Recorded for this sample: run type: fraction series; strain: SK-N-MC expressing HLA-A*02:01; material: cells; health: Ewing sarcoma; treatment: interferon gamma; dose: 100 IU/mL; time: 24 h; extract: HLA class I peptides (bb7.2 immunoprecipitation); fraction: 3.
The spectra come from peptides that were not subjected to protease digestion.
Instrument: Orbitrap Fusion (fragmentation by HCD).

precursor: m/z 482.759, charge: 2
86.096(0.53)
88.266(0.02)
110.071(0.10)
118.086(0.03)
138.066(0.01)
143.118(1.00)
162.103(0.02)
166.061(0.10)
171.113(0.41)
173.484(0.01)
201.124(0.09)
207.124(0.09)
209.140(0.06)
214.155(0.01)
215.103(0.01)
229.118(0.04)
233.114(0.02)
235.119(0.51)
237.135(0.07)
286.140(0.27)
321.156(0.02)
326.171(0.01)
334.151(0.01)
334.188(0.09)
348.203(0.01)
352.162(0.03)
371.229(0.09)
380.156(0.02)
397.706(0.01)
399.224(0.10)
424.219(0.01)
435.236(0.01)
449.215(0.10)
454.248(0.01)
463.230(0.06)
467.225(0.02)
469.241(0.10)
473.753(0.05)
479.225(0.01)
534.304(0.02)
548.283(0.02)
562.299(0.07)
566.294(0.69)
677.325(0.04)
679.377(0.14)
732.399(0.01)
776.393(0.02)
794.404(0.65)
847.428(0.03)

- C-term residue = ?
  Valine, written V.

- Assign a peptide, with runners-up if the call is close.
  1. GLDIPHVDV (0.99)

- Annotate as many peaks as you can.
  118.086 is y1+, 233.114 is y2+, 469.241 is y4+, 566.294 is y5+, 679.377 is y6+, 794.404 is y7+, 397.706 is y7++, 454.248 is y8++, 171.113 is b2+, 286.140 is b3+, 399.224 is b4+, 732.399 is b7+, 847.428 is b8+, 424.219 is b8++, 215.103 is y2-H2O+, 548.283 is y5-H2O+, 776.393 is y7-H2O+, 143.118 is a2+, 371.229 is a4+, 473.753 is precursor-H2O++, 201.124 is int LD-CO, 207.124 is int PH-CO, 209.140 is int HV-CO, 229.118 is int LD, 235.119 is int PH, 237.135 is int HV, 326.171 is int DIP, 334.188 is int PHV, 348.203 is int IPH, 352.162 is int HVD, 449.215 is int PHVD, 463.230 is int DIPH, 86.096 is immonium L/I, 110.071 is immonium H

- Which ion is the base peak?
  The signal at m/z 143.118 is annotated a2+: the first 2 residues (GL), charge 1+, minus CO.